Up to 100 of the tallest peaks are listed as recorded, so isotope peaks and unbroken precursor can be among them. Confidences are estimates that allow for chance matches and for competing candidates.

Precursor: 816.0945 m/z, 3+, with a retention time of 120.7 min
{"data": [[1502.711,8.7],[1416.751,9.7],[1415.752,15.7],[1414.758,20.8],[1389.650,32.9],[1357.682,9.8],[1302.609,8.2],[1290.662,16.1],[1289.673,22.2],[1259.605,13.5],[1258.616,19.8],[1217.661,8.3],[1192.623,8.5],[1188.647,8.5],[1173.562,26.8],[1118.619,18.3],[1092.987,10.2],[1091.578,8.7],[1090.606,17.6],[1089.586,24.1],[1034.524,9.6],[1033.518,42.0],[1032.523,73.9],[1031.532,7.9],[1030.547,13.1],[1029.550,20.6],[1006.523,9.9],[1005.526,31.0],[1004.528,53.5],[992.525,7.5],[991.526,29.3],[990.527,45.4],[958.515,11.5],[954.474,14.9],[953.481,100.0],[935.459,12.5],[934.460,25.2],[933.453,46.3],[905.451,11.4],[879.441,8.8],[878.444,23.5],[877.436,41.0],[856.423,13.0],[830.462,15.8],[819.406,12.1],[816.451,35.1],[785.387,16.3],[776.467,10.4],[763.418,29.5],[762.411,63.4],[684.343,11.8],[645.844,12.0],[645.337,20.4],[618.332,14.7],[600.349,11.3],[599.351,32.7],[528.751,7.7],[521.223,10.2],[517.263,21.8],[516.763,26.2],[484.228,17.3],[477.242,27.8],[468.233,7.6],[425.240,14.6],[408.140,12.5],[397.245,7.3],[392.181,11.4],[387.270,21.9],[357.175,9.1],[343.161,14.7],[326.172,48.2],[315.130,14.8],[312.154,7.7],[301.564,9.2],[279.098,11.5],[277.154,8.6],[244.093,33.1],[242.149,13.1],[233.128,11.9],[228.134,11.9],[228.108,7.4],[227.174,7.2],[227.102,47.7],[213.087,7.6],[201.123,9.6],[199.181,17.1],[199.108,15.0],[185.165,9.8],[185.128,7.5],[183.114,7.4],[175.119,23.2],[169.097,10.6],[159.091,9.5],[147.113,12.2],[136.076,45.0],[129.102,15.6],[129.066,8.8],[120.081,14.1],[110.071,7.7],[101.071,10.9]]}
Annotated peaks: 175.119: y1 | 387.270: y3 | 599.351: y5 | 762.411: y6 | 877.436: y7 | 990.527: y8 | 1089.586: y9 | 1188.647: y10 | 1414.758: y12 | 618.332: b5 | 819.406: b8 | 933.453: b9 | 1032.523: b10 | 516.763: b10^2+ | 1258.616: b12 | 1357.682: b13 | 905.451: a9 | 1004.528: a10 | 326.172: int. VPE | 392.181: int. LDY | 425.240: int. VPEV | 101.071: imm(Q) | 136.076: imm(Y) | 517.263: b10^2+ iso1 | 600.349: y5 iso1 | 763.418: y6 iso1 | 878.444: y7 iso1 | 879.441: y7 iso2 | 934.460: b9 iso1 | 935.459: b9 iso2 | 991.526: y8 iso1 | 992.525: y8 iso2 | 1005.526: a10 iso1 | 1006.523: a10 iso2 | 1033.518: b10 iso1 | 1034.524: b10 iso2 | 1415.752: y12 iso1 | 1416.751: y12 iso2
Matches:
1. RGYLQSGGNVPEVVLDYPDLVR (99%)
Molecular formula: C109H172N30O34; Calculated monoisotopic mass: 2445.2652 Da; Precursor error: -1.5 ppm; Intensity explained: 50%; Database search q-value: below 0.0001; Residues whose order the peaks leave open: R1-Q5, S6-G8, P11-E12, P18-D19, L20-V21

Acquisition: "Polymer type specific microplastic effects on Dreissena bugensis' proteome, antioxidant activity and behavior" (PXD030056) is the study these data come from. Species of origin: Dreissena rostriformis bugensis. Digestive gland lysed in urea/thiourea/CHAPS buffer, sonicated, reduced, alkylated and trypsin-digested in solution; nano-LC on PepMap C18 (50 cm) with 170 min gradient; Q Exactive HF-X data-dependent acquisition, top 15. Sample details: material: digestive gland. Protease: trypsin. MS used: Q Exactive HF-X.